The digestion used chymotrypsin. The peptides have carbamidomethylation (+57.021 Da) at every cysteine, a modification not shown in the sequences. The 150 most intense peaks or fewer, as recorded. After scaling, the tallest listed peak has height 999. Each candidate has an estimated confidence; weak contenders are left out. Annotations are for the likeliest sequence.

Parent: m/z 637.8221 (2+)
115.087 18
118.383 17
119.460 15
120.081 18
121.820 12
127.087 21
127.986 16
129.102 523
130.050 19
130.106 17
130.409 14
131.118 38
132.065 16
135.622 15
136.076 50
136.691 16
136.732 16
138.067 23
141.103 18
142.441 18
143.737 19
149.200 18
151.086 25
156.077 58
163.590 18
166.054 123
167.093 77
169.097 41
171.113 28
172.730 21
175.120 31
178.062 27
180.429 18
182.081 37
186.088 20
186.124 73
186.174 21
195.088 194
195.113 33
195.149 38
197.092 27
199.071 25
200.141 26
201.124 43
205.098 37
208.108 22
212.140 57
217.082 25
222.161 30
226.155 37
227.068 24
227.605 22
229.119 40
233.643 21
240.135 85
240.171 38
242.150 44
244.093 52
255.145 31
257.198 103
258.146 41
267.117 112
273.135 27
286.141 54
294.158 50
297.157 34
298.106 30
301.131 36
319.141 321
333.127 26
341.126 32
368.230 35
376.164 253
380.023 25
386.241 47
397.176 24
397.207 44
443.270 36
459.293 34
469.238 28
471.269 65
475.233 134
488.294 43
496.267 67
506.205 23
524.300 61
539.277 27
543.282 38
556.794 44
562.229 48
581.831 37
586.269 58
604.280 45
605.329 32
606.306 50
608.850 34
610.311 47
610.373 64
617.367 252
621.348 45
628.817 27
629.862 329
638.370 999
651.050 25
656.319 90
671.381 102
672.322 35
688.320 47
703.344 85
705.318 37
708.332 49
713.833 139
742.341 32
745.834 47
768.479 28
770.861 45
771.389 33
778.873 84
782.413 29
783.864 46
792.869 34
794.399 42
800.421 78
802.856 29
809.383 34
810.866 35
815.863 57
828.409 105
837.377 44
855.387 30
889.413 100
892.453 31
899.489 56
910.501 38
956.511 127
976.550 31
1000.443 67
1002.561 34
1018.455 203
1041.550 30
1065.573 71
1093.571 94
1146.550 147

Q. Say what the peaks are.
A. 136.076 [immonium Y], 182.081 [y1], 240.171 [b2-NH3], 257.198 [b2], 286.141 [internal-GEV], 294.158 [internal-VGH], 301.131 [y2-H2O], 319.141 [y2], 368.230 [b3-H2O], 376.164 [y3], 386.241 [b3], 443.270 [b4], 475.233 [y4], 586.269 [y5-H2O], 604.280 [y5], 628.817 [p-H2O(2+)], 671.381 [b6], 703.344 [y6], 782.413 [b7-H2O], 800.421 [b7], 889.413 [y8], 899.489 [b8], 956.511 [b9], 1000.443 [y9-H2O], 1018.455 [y9], 1065.573 [a10], 1093.571 [b10], 1146.550 [y10]

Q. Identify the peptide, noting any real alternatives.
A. KKEGEVEVGHY (confidence 0.99)

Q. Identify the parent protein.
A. RNAi-Induced Longevity (ril-1, O17694), residues 129 to 139.

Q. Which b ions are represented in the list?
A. b2, b3, b4, b6, b7, b8, b9 and b10.